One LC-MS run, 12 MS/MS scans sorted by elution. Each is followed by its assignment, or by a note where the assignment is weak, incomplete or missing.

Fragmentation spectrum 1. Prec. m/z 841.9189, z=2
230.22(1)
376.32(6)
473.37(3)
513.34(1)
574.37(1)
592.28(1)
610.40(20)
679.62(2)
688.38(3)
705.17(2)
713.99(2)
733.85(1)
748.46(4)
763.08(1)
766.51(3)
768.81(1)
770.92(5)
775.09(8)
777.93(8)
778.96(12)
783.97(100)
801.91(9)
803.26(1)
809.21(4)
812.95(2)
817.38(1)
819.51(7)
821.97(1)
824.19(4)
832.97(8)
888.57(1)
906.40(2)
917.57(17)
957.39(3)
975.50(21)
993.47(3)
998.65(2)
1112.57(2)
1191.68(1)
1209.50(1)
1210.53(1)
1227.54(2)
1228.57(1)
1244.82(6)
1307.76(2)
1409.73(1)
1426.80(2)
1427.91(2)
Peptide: (+229.16)-SGVTNMSS(+79.97)PHK(+229.16) (confidence 0.98)
Modifications: a TMT 6/10/11-plex tag on the N-terminus, phosphorylation on S8 and a TMT 6/10/11-plex tag on K11 | Calculated monoisotopic mass: 1681.8265 Da | Share of listed intensity explained: 26% | Cleavages seen: 6 of 10 | Source protein: TBC1 domain family member 13 (TBC1D13, Q9NVG8) | Position in protein: 177-187 | Protein's organism: Homo sapiens
Annotated peaks: 376.32 [y1] | 473.37 [b3] | 513.34 [y2] | 610.40 [y3] | 688.38 [b5] | 766.51 [y5-H3PO4] | 819.51 [b6] | 832.97 [parent-H2O^2] | 975.50 [b8-H3PO4] | 1112.57 [y8-H3PO4] | 1307.76 [b10]

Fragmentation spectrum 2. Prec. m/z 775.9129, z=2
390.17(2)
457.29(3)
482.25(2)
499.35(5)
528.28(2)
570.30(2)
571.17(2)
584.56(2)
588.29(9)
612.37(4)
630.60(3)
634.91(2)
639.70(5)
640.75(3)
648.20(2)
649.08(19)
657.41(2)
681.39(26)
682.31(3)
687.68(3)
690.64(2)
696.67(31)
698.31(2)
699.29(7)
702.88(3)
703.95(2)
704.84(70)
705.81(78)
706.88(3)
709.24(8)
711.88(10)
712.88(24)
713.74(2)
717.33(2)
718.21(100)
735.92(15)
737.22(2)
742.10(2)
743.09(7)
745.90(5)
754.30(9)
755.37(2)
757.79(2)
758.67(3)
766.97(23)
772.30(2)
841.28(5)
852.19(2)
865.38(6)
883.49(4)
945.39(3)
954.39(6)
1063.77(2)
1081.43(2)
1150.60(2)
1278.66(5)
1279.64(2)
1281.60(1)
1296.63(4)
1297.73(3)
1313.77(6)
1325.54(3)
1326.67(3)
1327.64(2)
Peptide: (+229.16)-LRLSPS(+79.97)PTSQR (confidence 0.65) / (+229.16)-LRLSPSPT(+79.97)SQR (confidence 0.15) / (+229.16)-LRLSPSPTS(+79.97)QR (confidence 0.10)
Source protein: Prelamin-A/C (LMNA, P02545) | Position in protein: 387-397 | Protein's organism: Homo sapiens
Annotated peaks (best match): 390.17 [y3] | 499.35 [b2] | 584.56 [a3] | 588.29 [y5] | 612.37 [b3] | 657.41 [y6-H3PO4] | 681.39 [b4-H2O] | 699.29 [b4] | 737.22 [y6-H2O] | 754.30 [y7-H3PO4] | 766.97 [parent-H2O^2] | 841.28 [y8-H3PO4] | 865.38 [b6-H3PO4] | 945.39 [b6-H2O] | 954.39 [y9-H3PO4] | 1150.60 [b9-H3PO4] | 1278.66 [b10-H3PO4] | 1279.64 [b10-H3PO4 M+1]

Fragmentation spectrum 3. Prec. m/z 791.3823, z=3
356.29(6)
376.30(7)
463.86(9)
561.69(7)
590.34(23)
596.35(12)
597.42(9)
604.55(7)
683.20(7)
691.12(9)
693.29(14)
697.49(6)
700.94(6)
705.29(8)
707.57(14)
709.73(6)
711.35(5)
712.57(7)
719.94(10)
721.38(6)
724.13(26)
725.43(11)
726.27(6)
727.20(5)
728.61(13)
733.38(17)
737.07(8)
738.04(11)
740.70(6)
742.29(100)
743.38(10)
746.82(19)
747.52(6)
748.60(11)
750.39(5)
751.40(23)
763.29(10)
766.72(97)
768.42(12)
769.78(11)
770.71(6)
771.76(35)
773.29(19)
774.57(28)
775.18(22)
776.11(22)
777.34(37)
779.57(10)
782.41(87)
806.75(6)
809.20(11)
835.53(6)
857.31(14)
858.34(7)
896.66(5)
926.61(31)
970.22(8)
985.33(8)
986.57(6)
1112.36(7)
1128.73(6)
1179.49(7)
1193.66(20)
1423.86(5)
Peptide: (+229.16)-QSGT(+79.97)PPGMGAPGVPGAAGVGGAGGR (confidence 0.70) / (+229.16)-QS(+79.97)GTPPGMGAPGVPGAAGVGGAGGR (confidence 0.20)
Source protein: RAB11-binding protein RELCH (RELCH, Q9P260) | Position in protein: 140-164 | Protein's organism: Homo sapiens
Annotated peaks (best match): 463.86 [y12^2] | 590.34 [y15^2] | 683.20 [b4] | 719.94 [y18^2] | 724.13 [b13^2] | 748.60 [y19^2] | 763.29 [b5-NH3 or b14-H2O^2] | 779.57 [b6-H3PO4] | 926.61 [y12] | 1179.49 [y15] | 1193.66 [b10]

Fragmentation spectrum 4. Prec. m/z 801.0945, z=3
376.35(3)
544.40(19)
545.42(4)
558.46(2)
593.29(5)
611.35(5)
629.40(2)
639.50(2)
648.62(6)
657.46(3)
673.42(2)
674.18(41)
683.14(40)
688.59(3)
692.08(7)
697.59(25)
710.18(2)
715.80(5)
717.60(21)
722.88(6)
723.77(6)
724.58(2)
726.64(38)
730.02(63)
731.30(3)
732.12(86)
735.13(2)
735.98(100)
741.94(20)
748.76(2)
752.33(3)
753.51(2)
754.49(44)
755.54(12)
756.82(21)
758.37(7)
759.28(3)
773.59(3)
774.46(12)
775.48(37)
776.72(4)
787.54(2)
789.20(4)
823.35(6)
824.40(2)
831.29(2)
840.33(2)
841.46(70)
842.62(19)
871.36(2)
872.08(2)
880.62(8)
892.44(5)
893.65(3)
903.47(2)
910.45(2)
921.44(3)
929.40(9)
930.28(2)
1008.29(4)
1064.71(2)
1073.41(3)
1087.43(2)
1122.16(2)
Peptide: (+229.16)-TLNAET(+79.97)PK(+229.16)SS(+79.97)PLPAK(+229.16) (confidence 0.95)
Modifications: a TMT 6/10/11-plex tag on the N-terminus, phosphorylation on T6, a TMT 6/10/11-plex tag on K8, phosphorylation on S10 and a TMT 6/10/11-plex tag on K15 | Calculated monoisotopic mass: 2400.2675 Da | Share of listed intensity explained: 50% | Cleavages seen: 8 of 14 | Source protein: 7SK snRNA methylphosphate capping enzyme (MEPCE, Q7L2J0) | Position in protein: 208-222 | Protein's organism: Homo sapiens
Annotated peaks: 376.35 [y1] | 544.40 [y3] | 545.42 [y3 M+1] | 611.35 [b4-H2O] | 629.40 [b4] | 648.62 [b8-H3PO4^2] | 657.46 [y4] | 683.14 [y9-H3PO4^2 or y8^2] | 692.08 [b9-H3PO4^2] | 697.59 [b8^2] | 732.12 [y9^2] | 754.49 [y5] | 755.54 [y5 M+1] | 758.37 [b5] | 759.28 [b5 M+1] | 773.59 [y10-H3PO4^2] | 775.48 [b10-H3PO4^2] | 841.46 [b6-H3PO4] | 842.62 [b6-H3PO4 M+1] | 880.62 [b12-H3PO4^2] | 910.45 [y7-H3PO4] | 929.40 [b12^2 or b13-H3PO4^2]

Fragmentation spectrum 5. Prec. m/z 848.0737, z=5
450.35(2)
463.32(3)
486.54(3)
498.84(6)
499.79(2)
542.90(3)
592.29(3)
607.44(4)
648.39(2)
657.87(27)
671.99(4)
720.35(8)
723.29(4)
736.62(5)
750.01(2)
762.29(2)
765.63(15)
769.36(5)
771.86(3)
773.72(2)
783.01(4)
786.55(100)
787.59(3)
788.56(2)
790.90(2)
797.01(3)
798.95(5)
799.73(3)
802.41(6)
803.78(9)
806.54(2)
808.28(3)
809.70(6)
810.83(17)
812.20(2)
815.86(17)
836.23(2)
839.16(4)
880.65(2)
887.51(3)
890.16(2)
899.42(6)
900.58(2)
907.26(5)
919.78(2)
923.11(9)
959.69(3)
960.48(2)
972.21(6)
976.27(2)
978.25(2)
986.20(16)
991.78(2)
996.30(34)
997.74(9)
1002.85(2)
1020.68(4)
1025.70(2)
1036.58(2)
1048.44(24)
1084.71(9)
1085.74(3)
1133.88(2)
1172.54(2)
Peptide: (+229.16)-K(+229.16)QQQLEEEAAK(+229.16)PPEPEK(+229.16)PVS(+79.97)PPPIESK(+229.16) (confidence 0.99)
Modifications: a TMT 6/10/11-plex tag on the N-terminus, a TMT 6/10/11-plex tag on K1, a TMT 6/10/11-plex tag on K11, a TMT 6/10/11-plex tag on K17, phosphorylation on S20 and a TMT 6/10/11-plex tag on K27 | Calculated monoisotopic mass: 4235.3469 Da | Share of listed intensity explained: 28% | Cleavages seen: 7 of 26 | Source protein: Nuclear receptor corepressor 2 (NCOR2, Q9Y618) | Position in protein: 196-222 | Protein's organism: Homo sapiens
Annotated peaks: 463.32 [y2] | 592.29 [y3] | 765.63 [b14^3] | 802.41 [y5] | 899.42 [y6] | 900.58 [y6 M+1] | 923.11 [y13-H3PO4^2] | 986.20 [b11^2] | 996.30 [y7] | 1048.44 [b20-H3PO4^3] | 1084.71 [b5 or y16-H3PO4^2]

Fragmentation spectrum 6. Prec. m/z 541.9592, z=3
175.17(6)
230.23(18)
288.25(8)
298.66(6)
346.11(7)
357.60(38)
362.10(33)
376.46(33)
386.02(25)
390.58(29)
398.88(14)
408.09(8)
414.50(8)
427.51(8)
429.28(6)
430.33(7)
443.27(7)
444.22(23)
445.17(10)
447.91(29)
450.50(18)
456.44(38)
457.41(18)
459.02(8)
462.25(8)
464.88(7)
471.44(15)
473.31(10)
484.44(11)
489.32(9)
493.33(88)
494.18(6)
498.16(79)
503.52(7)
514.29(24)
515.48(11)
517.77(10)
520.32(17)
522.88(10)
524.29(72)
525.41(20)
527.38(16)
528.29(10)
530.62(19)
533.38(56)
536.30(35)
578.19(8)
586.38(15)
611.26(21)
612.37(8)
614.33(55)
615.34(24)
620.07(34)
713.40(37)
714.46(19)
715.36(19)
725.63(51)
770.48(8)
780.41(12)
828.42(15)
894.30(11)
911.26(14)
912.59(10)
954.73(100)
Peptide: (+229.16)-LATVVGENGS(+79.97)VLR (confidence 0.99)
Modifications: a TMT 6/10/11-plex tag on the N-terminus and phosphorylation on S10 | Calculated monoisotopic mass: 1622.8596 Da | Share of listed intensity explained: 33% | Cleavages seen: 7 of 12 | Source protein: Inner centromere protein (INCENP, Q9NQS7) | Position in protein: 110-122 | Protein's organism: Homo sapiens
Annotated peaks: 175.17 [y1] | 288.25 [y2] | 386.02 [b6^2] | 427.51 [y7^2] | 450.50 [b7^2] | 456.44 [y8^2] | 498.16 [b8-H2O^2] | 586.38 [a4] | 611.26 [y5] | 612.37 [y5 M+1] | 614.33 [b4] | 615.34 [b4 M+1] | 620.07 [b11-H3PO4^2] | 713.40 [b5] | 714.46 [b5 M+1] | 725.63 [b12^2] | 770.48 [b6] | 911.26 [y8]

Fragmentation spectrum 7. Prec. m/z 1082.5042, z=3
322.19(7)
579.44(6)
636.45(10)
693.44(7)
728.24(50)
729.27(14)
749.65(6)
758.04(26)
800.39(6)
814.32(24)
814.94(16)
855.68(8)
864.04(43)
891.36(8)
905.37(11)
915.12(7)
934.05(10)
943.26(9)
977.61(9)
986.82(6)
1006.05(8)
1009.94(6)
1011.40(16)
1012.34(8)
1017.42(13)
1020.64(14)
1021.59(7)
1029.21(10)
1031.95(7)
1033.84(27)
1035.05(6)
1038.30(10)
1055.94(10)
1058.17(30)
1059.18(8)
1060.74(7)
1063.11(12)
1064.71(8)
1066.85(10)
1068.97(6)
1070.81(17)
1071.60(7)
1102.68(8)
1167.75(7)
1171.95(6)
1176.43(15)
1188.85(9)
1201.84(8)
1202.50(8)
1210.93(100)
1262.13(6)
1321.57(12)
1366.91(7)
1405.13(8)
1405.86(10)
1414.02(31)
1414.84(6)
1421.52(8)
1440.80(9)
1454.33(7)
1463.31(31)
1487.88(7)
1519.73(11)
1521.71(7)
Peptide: (+229.16)-GQVTLYEHNNELVT(+79.97)GSSYESPPPDFR (confidence 0.45) / (+229.16)-GQVTLYEHNNELVTGS(+79.97)SYESPPPDFR (confidence 0.20) / (+229.16)-GQVTLYEHNNELVTGSS(+79.97)YESPPPDFR (confidence 0.20) / (+229.16)-GQVTLYEHNNELVTGSSYES(+79.97)PPPDFR (confidence 0.15)
Source protein: Aladin (AAAS, Q9NRG9) | Position in protein: 14-39 | Protein's organism: Homo sapiens
Annotated peaks (best match): 322.19 [y2] | 579.44 [b8^2] | 636.45 [b9^2] | 693.44 [b10^2] | 728.24 [y6] | 729.27 [y6 M+1] | 758.04 [b11^2] | 814.32 [b12^2] | 864.04 [b13^2] | 891.36 [b6] | 905.37 [b14-H3PO4^2] | 934.05 [b15-H3PO4^2] | 977.61 [b16-H3PO4^2] | 1017.42 [b16-H2O^2] | 1020.64 [b7] | 1021.59 [b7 M+1] | 1064.71 [y19-H3PO4^2] | 1102.68 [b18-H3PO4^2] | 1176.43 [y10-H2O] | 1210.93 [b20-H3PO4^2 or y21-H3PO4^2] | 1321.57 [y12-NH3] | 1405.13 [b23^2] | 1414.02 [b24-H3PO4^2] | 1421.52 [y13-H3PO4] | 1519.73 [y13]

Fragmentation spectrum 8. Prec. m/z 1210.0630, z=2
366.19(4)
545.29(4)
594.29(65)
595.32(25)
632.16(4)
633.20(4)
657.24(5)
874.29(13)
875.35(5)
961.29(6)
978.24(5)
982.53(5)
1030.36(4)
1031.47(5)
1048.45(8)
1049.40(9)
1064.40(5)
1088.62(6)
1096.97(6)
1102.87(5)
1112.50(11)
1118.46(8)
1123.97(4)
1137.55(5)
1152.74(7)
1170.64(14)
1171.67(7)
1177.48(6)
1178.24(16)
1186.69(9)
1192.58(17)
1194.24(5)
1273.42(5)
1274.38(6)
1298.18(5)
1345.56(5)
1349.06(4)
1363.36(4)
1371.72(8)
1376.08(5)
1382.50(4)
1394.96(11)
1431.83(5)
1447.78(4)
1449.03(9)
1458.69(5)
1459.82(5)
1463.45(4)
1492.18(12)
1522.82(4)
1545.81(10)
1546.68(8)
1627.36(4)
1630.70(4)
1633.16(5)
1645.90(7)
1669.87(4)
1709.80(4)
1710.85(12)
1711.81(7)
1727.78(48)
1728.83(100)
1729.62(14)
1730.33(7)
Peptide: (+229.16)-EWSLESSPAQNWT(+79.97)PPQPR (confidence 0.80) / (+229.16)-EWSLESS(+79.97)PAQNWTPPQPR (confidence 0.10)
Source protein: ADP-ribosylation factor GTPase-activating protein 1 (ARFGAP1, Q8N6T3) | Position in protein: 123-140 | Protein's organism: Homo sapiens
Annotated peaks (best match): 545.29 [b2] | 594.29 [y5] | 595.32 [y5 M+1] | 632.16 [b3] | 874.29 [b5] | 875.35 [b5 M+1] | 1030.36 [b7-H2O] | 1048.45 [b7] | 1273.42 [y11-H3PO4] | 1274.38 [y10] | 1371.72 [y11] | 1447.78 [y13-H3PO4] | 1545.81 [y13] | 1546.68 [y13 M+1] | 1727.78 [b13-H3PO4]

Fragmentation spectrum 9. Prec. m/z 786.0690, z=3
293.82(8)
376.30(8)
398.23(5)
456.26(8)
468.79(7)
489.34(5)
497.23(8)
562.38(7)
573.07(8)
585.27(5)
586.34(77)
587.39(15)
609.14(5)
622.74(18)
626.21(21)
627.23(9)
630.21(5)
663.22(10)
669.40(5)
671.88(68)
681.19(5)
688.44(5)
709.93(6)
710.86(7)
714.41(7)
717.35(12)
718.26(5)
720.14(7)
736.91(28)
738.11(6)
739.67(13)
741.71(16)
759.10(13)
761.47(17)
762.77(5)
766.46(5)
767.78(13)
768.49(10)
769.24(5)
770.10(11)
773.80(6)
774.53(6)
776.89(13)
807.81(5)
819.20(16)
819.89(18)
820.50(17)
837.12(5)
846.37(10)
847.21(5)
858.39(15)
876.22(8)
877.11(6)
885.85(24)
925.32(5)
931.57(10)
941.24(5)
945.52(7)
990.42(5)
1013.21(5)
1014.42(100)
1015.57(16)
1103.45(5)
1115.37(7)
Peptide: (+229.16)-SNS(+79.97)FIGVPNGEVEMPLK(+229.16) (confidence 0.85) / (+229.16)-S(+79.97)NSFIGVPNGEVEMPLK(+229.16) (confidence 0.15)
Modifications: a TMT 6/10/11-plex tag on the N-terminus, phosphorylation on S3 and a TMT 6/10/11-plex tag on K17 | Calculated monoisotopic mass: 2355.1951 Da | Share of listed intensity explained: 47% | Cleavages seen: 8 of 16 | Source protein: Tudor domain-containing protein 3 (TDRD3, Q9H7E2) | Position in protein: 487-503 | Protein's organism: Homo sapiens
Annotated peaks (best match): 376.30 [y1] | 489.34 [y2] | 586.34 [y3] | 587.39 [y3 M+1] | 671.88 [y10^2] | 717.35 [y4] | 718.26 [y4 M+1] | 820.50 [b13^2] | 846.37 [y5] | 847.21 [y5 M+1] | 858.39 [b5] | 885.85 [b14^2 or b15-H3PO4^2] | 925.32 [b15-H2O^2] | 945.52 [y6] | 1014.42 [b7] | 1015.57 [b7 M+1]

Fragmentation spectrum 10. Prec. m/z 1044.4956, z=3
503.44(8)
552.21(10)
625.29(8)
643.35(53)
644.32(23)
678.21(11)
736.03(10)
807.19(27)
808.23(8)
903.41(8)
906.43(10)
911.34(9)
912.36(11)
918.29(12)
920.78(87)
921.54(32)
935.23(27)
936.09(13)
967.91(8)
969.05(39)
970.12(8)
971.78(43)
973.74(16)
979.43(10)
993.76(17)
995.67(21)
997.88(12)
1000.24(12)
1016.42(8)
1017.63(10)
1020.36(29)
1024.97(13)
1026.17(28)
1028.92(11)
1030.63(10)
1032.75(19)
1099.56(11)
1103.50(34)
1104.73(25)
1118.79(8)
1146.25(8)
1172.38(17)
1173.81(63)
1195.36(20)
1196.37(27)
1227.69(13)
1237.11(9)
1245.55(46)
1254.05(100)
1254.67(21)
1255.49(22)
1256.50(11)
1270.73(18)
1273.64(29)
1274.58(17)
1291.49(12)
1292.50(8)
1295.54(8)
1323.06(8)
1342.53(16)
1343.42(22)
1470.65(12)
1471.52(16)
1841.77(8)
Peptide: (+229.16)-ALTQPS(+79.97)PVSTPSSVQFFLQEDDSADR (confidence 0.90)
Modifications: a TMT 6/10/11-plex tag on the N-terminus and phosphorylation on S6 | Calculated monoisotopic mass: 3130.4699 Da | Share of listed intensity explained: 44% | Cleavages seen: 10 of 25 | Source protein: Anion exchange protein 2 (SLC4A2, P04920) | Position in protein: 139-164 | Protein's organism: Homo sapiens
Annotated peaks: 552.21 [b8^2] | 625.29 [b4-H2O] | 643.35 [b4] | 644.32 [b4 M+1] | 678.21 [y6] | 807.19 [y7] | 808.23 [y7 M+1] | 906.43 [b7-H3PO4] | 918.29 [y8-NH3] | 920.78 [y16^2] | 935.23 [y8] | 936.09 [y8 M+1] | 969.05 [b16^2] | 971.78 [y17^2] | 993.76 [b17-H3PO4^2] | 1103.50 [b8] | 1195.36 [y10] | 1196.37 [y21^2] | 1227.69 [b20^2] | 1245.55 [y22^2] | 1291.49 [b10] | 1292.50 [b10 M+1] | 1342.53 [y11]

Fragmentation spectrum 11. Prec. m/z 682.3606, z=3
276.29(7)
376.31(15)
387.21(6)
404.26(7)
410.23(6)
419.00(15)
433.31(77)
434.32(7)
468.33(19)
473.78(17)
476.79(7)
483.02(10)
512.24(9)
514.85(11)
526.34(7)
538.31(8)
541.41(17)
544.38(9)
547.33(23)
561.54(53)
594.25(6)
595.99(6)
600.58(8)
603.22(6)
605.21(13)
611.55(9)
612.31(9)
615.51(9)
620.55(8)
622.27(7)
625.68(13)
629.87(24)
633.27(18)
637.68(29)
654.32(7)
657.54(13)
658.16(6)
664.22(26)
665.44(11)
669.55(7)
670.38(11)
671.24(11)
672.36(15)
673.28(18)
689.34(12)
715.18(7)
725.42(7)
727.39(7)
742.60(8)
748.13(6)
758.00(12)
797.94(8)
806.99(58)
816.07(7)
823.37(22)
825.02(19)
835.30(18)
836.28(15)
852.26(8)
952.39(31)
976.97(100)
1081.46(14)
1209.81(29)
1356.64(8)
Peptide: (+229.16)-ISS(+79.97)LLEEQFQQGK(+229.16) (confidence 0.55) / (+229.16)-IS(+79.97)SLLEEQFQQGK(+229.16) (confidence 0.40)
Source protein: Small ribosomal subunit protein eS8 (RPS8, P62241) | Position in protein: 158-170 | Protein's organism: Homo sapiens
Annotated peaks (best match): 376.31 [y1] | 419.00 [y5^2] | 433.31 [y2] | 434.32 [y2 M+1] | 476.79 [b6^2] | 483.02 [y6^2] | 538.31 [y7-H2O^2] | 541.41 [b7^2] | 544.38 [y3-NH3] | 547.33 [y7^2] | 561.54 [y3] | 605.21 [b8^2] | 629.87 [b9-H3PO4^2] | 672.36 [y4-NH3] | 689.34 [y4] | 725.42 [b5-H3PO4] | 758.00 [b11-H3PO4^2] | 797.94 [b11-H2O^2] | 806.99 [b11^2] | 823.37 [b5] | 835.30 [b12^2] | 852.26 [y12^2] | 952.39 [b6] | 1081.46 [b7] | 1356.64 [b9]

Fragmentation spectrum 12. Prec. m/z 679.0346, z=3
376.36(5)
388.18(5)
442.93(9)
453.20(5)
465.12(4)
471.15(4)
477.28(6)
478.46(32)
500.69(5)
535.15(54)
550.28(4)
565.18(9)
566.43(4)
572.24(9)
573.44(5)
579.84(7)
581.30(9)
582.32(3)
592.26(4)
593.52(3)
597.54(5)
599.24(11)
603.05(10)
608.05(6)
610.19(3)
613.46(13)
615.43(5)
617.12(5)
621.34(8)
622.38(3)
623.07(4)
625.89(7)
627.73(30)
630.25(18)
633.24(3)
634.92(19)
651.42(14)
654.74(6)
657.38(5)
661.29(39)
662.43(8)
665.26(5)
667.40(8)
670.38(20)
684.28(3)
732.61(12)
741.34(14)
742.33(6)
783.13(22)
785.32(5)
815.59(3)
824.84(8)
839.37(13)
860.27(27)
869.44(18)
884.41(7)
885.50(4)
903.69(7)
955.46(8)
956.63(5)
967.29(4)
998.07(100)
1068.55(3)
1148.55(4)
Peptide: (+229.16)-IEIEAVAIQGPLTTAS(+79.97)L (confidence 0.50) / (+229.16)-IEIEAVAIQGPLTT(+79.97)ASL (confidence 0.40)
Source protein: 2-iminobutanoate/2-iminopropanoate deaminase (RIDA, P52758) | Position in protein: 121-137 | Protein's organism: Homo sapiens
Annotated peaks (best match): 442.93 [b6^2] | 453.20 [y4-H2O] | 471.15 [y4] | 478.46 [b7^2] | 535.15 [b8^2] | 572.24 [y5] | 599.24 [b9^2] | 627.73 [b10^2] | 684.28 [y7-H3PO4] | 732.61 [b12^2] | 741.34 [y8-H3PO4] | 742.33 [y8-H3PO4 M+1] | 783.13 [b13^2] | 785.32 [b5] | 839.37 [y8] | 860.27 [b15-H2O^2] | 869.44 [y9-H3PO4 or b15^2] | 884.41 [b6] | 885.50 [b6 M+1] | 903.69 [b16-H3PO4^2] | 955.46 [b7] | 956.63 [b7 M+1] | 967.29 [y9] | 1068.55 [b8]

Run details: The sample under study is from Homo sapiens. Nuclear/cytosolic fractionation; LysC/trypsin digestion, TMT labelling and pooling, Fe-NTA phosphopeptide enrichment, high-pH reversed-phase fractionation (6 fractions); nanoLC on Accucore150 C18, Orbitrap Fusion Lumos, SPS-MS3 TMT. The sample: strain: HEK293T; material: cells; extract: phosphopeptide enrichment (Fe-NTA); fraction: 6. The proteins had been digested by trypsin. Instrument used: Orbitrap Fusion Lumos. Fragmentation used: CID. MS2 resolution: low (0.5 m/z tolerance).